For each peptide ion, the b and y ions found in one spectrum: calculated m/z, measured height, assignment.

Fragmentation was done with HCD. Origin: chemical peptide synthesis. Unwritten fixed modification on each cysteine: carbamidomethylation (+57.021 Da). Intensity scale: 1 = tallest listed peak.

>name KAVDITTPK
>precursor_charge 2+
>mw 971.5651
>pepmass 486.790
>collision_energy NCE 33
M/Z;Abund;annotation
147.113;0.160;y_1+
200.139;0.090;b_2+
244.166;1.000;y_2+
299.208;0.070;b_3+
345.213;0.160;y_3+
414.235;0.090;b_4+
446.261;0.100;y_4+
527.319;0.060;b_5+
559.345;0.140;y_5+
628.366;0.040;b_6+
674.372;0.230;y_6+
729.414;0.130;b_7+
773.440;0.340;y_7+
826.467;0.020;b_8+
844.477;0.430;y_8+

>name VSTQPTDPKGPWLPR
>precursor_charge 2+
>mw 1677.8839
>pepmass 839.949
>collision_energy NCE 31
M/Z;Abund;annotation
175.119;0.030;y_1+
187.108;0.100;b_2+
272.172;0.120;y_2+
385.256;0.030;y_3+
416.214;0.090;b_4+
475.782;0.140;y_8++
632.346;0.380;y_11++
668.388;0.080;y_5+
696.375;0.020;y_12++
725.409;0.170;y_6+
729.341;0.080;b_7+
746.899;0.050;y_13++
790.415;0.060;y_14++
853.504;0.020;y_7+
950.557;1.000;y_8+
1065.584;0.060;y_9+
1166.632;0.050;y_10+
1263.684;0.520;y_11+

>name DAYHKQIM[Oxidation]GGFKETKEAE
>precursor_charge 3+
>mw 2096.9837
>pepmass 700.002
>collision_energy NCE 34
M/Z;Abund;annotation
148.060;1.000;y_1+
187.071;0.270;b_2+
219.098;0.760;y_2+
348.140;0.060;y_3+
350.135;0.050;b_3+
417.714;0.080;y_7++
428.719;0.090;b_7++
476.235;0.180;y_4+
487.194;0.440;b_4+
502.237;0.060;b_8++
548.269;0.130;y_10++
559.258;0.150;b_10++
577.283;0.250;y_5+
615.289;0.370;b_5+
621.787;0.070;y_11++
696.840;0.070;b_12++
706.325;0.230;y_6+
742.359;0.070;y_13++
743.347;0.340;b_6+
761.361;0.140;b_13++
806.406;0.310;y_14++
834.420;0.220;y_7+
856.431;0.170;b_7+
874.935;0.160;y_15++
875.933;0.130;b_15++
940.454;0.070;b_16++
1095.532;0.120;y_10+

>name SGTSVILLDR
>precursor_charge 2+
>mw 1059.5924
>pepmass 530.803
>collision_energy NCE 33
M/Z;Abund;annotation
145.061;0.070;b_2+
175.119;0.220;y_1+
246.108;0.110;b_3+
290.146;0.090;y_2+
333.140;0.030;b_4+
403.230;0.200;y_3+
432.209;0.040;b_5+
516.314;0.490;y_4+
545.293;0.010;b_6+
629.398;1.000;y_5+
728.466;0.320;y_6+
815.499;0.340;y_7+
916.546;0.050;y_8+
973.568;0.020;y_9+

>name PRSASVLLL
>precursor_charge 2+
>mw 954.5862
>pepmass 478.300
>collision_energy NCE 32
M/Z;Abund;annotation
132.102;0.120;y_1+
245.186;0.160;y_2+
254.161;0.020;b_2+
299.669;0.020;b_6++
356.211;0.030;b_7++
499.262;0.060;b_5+
598.331;0.560;b_6+
711.415;1.000;b_7+
824.499;0.160;b_8+

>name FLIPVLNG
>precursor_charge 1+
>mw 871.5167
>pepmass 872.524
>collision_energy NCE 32
M/Z;Abund;annotation
190.082;0.080;y_2+
261.160;0.430;b_2+
303.166;0.340;y_3+
374.244;0.080;b_3+
402.235;0.070;y_4+
471.297;0.070;b_4+
499.287;1.000;y_5+
570.365;0.190;b_5+
612.372;0.130;y_6+

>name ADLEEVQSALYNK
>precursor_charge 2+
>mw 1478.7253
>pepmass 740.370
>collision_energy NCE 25
M/Z;Abund;annotation
147.113;0.130;y_1+
187.071;0.100;b_2+
261.156;0.460;y_2+
300.155;0.430;b_3+
412.219;0.010;y_7++
424.219;0.660;y_3+
429.198;0.380;b_4+
461.753;0.010;y_8++
526.275;0.010;y_9++
537.303;0.400;y_4+
558.241;0.470;b_5+
590.796;0.040;y_10++
608.340;0.260;y_5+
647.338;0.190;y_11++
657.309;0.380;b_6+
695.372;0.750;y_6+
704.851;0.010;y_12++
785.368;0.130;b_7+
823.431;1.000;y_7+
872.400;0.080;b_8+
922.499;0.750;y_8+
943.437;0.100;b_9+
1051.542;0.790;y_9+
1056.521;0.100;b_10+
1180.584;0.390;y_10+
1219.584;0.040;b_11+
1293.668;0.050;y_11+

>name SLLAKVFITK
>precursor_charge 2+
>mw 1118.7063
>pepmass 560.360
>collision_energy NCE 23
M/Z;Abund;annotation
147.113;0.390;y_1+
201.123;0.440;b_2+
248.160;0.200;y_2+
314.207;0.290;b_3+
368.242;0.040;y_6++
385.245;0.170;b_4+
403.760;0.060;y_7++
460.302;1.000;y_8++
508.313;0.110;y_4+
516.844;0.120;y_9++
607.381;0.300;y_5+
612.408;0.080;b_6+
735.476;0.400;y_6+
759.476;0.080;b_7+
806.513;0.620;y_7+
872.560;0.200;b_8+
919.598;0.540;y_8+
973.608;0.160;b_9+